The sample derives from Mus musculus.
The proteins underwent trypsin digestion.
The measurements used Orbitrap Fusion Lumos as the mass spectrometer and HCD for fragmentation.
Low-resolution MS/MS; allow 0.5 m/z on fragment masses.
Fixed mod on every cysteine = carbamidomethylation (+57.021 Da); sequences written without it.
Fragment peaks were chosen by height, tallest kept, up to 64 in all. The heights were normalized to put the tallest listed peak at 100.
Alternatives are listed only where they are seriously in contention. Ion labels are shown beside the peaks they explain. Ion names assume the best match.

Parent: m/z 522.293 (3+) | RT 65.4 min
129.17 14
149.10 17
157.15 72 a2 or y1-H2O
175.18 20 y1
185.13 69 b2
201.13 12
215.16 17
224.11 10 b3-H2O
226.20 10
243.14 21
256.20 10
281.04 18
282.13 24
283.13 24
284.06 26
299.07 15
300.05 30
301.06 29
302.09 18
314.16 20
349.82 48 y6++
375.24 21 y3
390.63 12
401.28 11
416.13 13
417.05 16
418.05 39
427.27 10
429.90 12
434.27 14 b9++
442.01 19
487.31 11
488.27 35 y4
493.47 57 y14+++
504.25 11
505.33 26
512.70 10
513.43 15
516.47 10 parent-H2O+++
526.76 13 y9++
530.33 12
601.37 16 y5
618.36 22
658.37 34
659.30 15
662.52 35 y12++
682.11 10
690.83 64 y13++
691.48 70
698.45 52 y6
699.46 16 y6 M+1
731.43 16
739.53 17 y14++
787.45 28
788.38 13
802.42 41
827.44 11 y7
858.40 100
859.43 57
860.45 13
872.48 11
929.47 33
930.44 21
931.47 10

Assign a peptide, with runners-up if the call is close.
* SPGPSSPKEPLLLSR (near certain)

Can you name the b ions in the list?
b2 and b9.